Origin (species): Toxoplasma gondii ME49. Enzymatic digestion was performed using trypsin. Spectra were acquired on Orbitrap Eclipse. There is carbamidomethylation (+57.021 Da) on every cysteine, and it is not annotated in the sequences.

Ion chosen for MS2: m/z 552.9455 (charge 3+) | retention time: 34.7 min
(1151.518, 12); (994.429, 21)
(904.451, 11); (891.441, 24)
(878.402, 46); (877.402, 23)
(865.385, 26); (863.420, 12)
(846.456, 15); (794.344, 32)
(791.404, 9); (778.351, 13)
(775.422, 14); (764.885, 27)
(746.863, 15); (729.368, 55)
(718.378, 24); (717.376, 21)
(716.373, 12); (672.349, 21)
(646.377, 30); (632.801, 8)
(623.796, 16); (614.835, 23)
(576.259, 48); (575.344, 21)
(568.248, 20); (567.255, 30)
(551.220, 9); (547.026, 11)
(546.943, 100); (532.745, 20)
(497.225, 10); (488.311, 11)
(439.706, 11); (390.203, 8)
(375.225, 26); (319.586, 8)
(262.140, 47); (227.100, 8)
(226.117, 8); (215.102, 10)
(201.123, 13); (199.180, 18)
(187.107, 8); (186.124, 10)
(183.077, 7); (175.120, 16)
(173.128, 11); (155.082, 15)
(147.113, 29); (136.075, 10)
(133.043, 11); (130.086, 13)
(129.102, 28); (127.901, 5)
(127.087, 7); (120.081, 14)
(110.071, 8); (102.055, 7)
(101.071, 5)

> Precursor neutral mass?
Multiplying (m/z − 1.00728) by 3 gives a neutral mass of 1655.815 Da.

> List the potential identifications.
1. QANDRPEAEASLLDK: confident, 99%

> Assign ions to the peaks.
| m/z | ion |
|---|---|
| 101.071 | a1 |
| 102.055 | imm. E |
| 129.102 | y1-H2O |
| 130.086 | y1-NH3 |
| 147.113 | y1 |
| 173.128 | SL-CO internal |
| 183.077 | b2-NH3 |
| 201.123 | SL internal |
| 262.140 | y2 |
| 375.225 | y3 |
| 488.311 | y4 |
| 497.225 | b9-H2O++ |
| 532.745 | b10-H2O++ |
| 546.943 | parent-H2O+++ |
| 567.255 | b5-H2O |
| 568.248 | b5-NH3 |
| 575.344 | y5 |
| 576.259 | b11-H2O++ |
| 614.835 | y11++ |
| 632.801 | b12-H2O++ |
| 646.377 | y6 |
| 672.349 | y12++ |
| 729.368 | y13++ |
| 746.863 | b14-H2O++ |
| 764.885 | y14++ |
| 775.422 | y7 |
| 794.344 | b7-NH3 |
| 846.456 | y8 |
| 865.385 | b8-NH3 |
| 994.429 | b9-NH3 |
| 1151.518 | b11-H2O |